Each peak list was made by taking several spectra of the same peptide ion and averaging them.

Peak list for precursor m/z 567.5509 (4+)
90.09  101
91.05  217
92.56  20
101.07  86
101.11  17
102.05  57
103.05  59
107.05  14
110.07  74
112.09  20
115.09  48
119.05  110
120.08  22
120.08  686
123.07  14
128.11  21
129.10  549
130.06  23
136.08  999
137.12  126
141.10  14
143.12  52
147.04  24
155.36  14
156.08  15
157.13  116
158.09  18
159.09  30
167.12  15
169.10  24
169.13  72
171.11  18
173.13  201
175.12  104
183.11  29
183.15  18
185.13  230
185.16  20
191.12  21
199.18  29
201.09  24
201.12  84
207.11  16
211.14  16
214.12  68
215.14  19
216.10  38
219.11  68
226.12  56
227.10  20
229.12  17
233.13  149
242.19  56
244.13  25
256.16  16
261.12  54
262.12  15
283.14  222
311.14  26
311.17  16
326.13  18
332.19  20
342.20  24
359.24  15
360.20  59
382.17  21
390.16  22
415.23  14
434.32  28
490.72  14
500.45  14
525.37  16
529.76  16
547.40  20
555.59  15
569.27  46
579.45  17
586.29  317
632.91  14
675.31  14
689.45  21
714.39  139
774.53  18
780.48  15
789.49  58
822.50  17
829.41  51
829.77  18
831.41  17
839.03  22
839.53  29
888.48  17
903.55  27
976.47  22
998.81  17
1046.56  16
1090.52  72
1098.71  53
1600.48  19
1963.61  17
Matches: {"YFALLKVNEVNFDKPENAR": "secure"}
Mods: none | Formula: C104H159N27O30 | Explained intensity: 54% | Protein: Transcription termination factor Rho (rho, P0AG30) | Position in protein: 110-128 | Stretches of unproven order: Y1-F2, L4-V10, P15-E16, N17-A18
Assignments:
101.11  immonium K
102.05  immonium E
112.09  immonium R-NH3
120.08  immonium F
136.08  immonium Y
157.13  internal AL-CO
158.09  y(1)-NH3
175.12  y(1)
185.13  internal AL
191.12  internal FA-CO
201.12  internal EV-CO
214.12  internal VN
219.11  internal FA
227.10  internal PE
229.12  internal EV
242.19  internal LK
244.13  internal DK
262.12  internal NF
283.14  a(2)
311.14  b(2)
332.19  internal FAL
360.20  y(3)
382.17  b(3)
569.27  y(5)-NH3
586.29  y(5)
714.39  y(6)
829.41  y(7)
976.47  y(8)
1090.52  y(9)

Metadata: The sample was prepared from Escherichia coli. Peptides were fragmented with HCD.